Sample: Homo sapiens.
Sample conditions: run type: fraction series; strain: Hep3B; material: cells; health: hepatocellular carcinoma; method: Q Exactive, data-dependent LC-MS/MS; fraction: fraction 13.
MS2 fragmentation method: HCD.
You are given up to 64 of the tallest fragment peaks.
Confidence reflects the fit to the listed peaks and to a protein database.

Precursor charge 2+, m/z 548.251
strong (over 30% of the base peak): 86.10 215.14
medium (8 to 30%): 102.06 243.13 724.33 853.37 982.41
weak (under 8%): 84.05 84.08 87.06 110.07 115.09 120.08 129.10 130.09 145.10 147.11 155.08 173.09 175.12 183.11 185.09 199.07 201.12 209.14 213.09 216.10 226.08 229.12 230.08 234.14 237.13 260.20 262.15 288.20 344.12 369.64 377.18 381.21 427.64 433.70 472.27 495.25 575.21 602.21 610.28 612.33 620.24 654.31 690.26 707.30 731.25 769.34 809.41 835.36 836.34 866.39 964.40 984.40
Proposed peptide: IEENN[Deamidated]NFSK (0.80) / LEENN[Deamidated]NFSK (0.15)
Peak identities (first sequence):
147.11,y1
234.14,y2
381.21,y3
495.25,y4
610.28,y5
724.33,y6
853.37,y7
982.41,y8
243.13,b2
129.10,y1-H2O
130.09,y1-NH3
707.30,y6-NH3
835.36,y7-H2O
836.34,y7-NH3
964.40,y8-H2O
215.14,a2
230.08,int(NN[Deamidated])
344.12,int(NN[Deamidated]N)
84.05,Imm-E-H2O
84.08,Imm-K-NH3
86.10,Imm-L/I
87.06,Imm-N
102.06,Imm-E
120.08,Imm-F